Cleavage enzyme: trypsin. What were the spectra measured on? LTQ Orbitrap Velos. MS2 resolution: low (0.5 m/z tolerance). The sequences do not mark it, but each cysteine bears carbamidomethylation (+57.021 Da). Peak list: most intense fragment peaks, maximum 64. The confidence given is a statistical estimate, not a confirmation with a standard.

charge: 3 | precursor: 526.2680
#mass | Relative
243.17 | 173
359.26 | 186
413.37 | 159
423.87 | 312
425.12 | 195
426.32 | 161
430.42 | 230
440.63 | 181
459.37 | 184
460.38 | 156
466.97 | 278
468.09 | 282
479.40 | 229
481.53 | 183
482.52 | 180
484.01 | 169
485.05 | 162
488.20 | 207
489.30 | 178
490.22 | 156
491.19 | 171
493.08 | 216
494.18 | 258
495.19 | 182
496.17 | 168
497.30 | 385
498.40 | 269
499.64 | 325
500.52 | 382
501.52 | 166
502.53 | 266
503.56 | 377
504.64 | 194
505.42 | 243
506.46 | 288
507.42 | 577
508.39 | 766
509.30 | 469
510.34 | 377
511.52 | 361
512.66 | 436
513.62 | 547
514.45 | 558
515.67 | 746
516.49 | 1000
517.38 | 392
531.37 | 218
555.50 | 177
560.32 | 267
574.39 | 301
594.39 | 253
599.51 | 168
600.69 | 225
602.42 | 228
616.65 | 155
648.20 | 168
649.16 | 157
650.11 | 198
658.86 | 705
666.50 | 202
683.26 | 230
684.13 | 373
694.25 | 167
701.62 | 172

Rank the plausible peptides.
LEEGMSLSQATALAR
Probability: 0.98
Competing matches: none in contention

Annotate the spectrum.
243.17: b2
359.26: y3
430.42: y4
488.20: b9++
531.37: y5
560.32: b5
574.39: b11++
602.42: y6
666.50: b13++

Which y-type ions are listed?
y3, y4, y5 and y6.

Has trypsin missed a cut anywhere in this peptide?
No site was missed.

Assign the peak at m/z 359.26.
Ion: y3. m/z: 359.26. Corresponds to the last 3 residues (LAR), charge 1+.

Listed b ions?
b2, b5, b9, b11 and b13.